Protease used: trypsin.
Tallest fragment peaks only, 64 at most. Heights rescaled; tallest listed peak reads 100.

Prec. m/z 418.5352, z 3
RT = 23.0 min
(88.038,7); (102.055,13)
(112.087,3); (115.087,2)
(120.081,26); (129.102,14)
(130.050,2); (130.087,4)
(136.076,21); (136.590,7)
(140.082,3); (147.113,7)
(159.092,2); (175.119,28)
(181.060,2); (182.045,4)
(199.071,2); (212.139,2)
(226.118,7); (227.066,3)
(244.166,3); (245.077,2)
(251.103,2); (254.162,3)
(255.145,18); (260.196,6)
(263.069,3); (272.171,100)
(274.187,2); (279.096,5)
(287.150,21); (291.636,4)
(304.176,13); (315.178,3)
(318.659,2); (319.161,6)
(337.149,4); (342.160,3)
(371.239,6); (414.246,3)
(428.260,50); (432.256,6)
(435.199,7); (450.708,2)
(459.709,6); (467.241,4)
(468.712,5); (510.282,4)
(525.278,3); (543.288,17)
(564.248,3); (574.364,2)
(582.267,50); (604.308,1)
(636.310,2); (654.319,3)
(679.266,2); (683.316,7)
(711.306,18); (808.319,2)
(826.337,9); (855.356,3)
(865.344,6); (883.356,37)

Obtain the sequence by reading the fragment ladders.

Precursor neutral mass is 1252.584 Da (m/z 418.5352, charge state 3+).

Starting from water plus a proton (19.018), the y series reads from the C-terminus:
y1 175.119: +156.101 = R
y2 272.171: +97.052 = P
y3 371.239: +99.068 = V
y4 428.260: +57.021 = G
y5 543.288: +115.028 = D
Last y ion to whole peptide (MH+): 710.30 = residues not identified by this step

b series, N-terminal end first, starting from the mass of a proton (1.007):
b2 304.176: +303.169 = maybe F + R; order not shown
b3 467.241: +163.065 = Y
b4 582.267: +115.026 = D
b5 711.306: +129.039 = E
b6 826.337: +115.031 = D
b7 883.356: +57.019 = G
Step from the final b ion to the whole peptide (MH+ - H2O): 352.22 = residues not identified by this step

Together the steps give {303.169}YDEDGVPR, with each open stretch written as its mass.

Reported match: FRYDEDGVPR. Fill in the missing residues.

303.169: FR, 303.170 by calculation
Peptide mass: 1252.584 Da (calculated).

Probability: 99%
Fragment assignments: 272.171 y2+, 582.267 b4+, 428.260 y4+, 883.356 b7+, 175.119 y1+, 120.081 immonium F, 287.150 b2-NH3+, 136.076 immonium Y, 255.145 y2-NH3+, 711.306 b5+, 543.288 y5+, 304.176 b2+, 102.055 immonium E, 826.337 b6+, 435.199 int. RYD, 136.590 y2++, 683.316 a5+, 88.038 immonium D, 371.239 y3+, 865.344 b7-H2O+, 279.096 int. YD, 291.636 b4++, 467.241 b3+, 254.162 y2-H2O+, 654.319 y6-H2O+, 112.087 immonium R-NH3, 525.278 y5-H2O+, 855.356 a7+, 227.066 int. DE-H2O, 251.103 int. YD-CO, 245.077 int. DE, 808.319 b6-H2O+